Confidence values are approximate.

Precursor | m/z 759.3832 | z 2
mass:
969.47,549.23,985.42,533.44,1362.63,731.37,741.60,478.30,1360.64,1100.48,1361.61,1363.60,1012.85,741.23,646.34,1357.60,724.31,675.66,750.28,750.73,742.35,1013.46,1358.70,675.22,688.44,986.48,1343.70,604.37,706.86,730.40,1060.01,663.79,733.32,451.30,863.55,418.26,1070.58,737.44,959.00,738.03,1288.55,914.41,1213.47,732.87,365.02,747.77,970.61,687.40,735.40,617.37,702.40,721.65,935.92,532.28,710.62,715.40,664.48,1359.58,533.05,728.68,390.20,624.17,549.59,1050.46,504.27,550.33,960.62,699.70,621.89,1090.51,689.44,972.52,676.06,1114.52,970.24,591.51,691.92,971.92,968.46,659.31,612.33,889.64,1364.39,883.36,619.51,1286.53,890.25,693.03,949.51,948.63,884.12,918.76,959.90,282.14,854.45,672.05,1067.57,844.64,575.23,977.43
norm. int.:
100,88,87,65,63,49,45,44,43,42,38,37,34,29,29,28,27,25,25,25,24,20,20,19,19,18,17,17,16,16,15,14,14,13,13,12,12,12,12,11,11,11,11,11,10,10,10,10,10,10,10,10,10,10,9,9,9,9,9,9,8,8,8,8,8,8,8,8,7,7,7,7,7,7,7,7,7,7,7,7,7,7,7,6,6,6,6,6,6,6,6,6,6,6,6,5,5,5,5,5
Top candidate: [TMTpro]-LDAYSDTC[Carbamidomethyl]LR (0.99)
Modified residues: a TMTpro tag on the N-terminus and carbamidomethylation on C8
Elemental formula: C58[13C]7H105N15[15N]2O22S
Bonds covered: 7 of 9
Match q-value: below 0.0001
Protein: p-hydroxybenzoate hydroxylase (KY5_3283c, A0A291Q9B5)
Residues: 325-334
Organism: Streptomyces formicae
Observed mass: 1516.752 Da
Interpreted peaks: {"a1": 390.20, "b1": 418.26, "y4-NH3": 532.28, "b2": 533.44, "y4": 549.23, "b3": 604.37, "y6-H2O": 733.32, "prec-H2O²⁺": 750.28, "b5": 854.45, "y7": 914.41, "y8-NH3": 968.46, "b6": 969.47, "y8": 985.42, "y8+i": 986.48, "b7": 1070.58, "y9": 1100.48, "b9": 1343.70}

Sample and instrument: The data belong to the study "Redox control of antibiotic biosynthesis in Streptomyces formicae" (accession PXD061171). This sample is of Streptomyces formicae origin. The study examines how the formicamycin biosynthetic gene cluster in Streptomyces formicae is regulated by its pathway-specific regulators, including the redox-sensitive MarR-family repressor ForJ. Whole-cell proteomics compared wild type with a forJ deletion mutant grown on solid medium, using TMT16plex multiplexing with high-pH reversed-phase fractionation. Sample conditions: material: whole-cell biomass; medium: SFM agar; time: 5 days growth. Proteins were cut into peptides with trypsin. The instrument was Orbitrap Eclipse, and the fragmentation method was CID. Fragment tolerance: 0.5 m/z.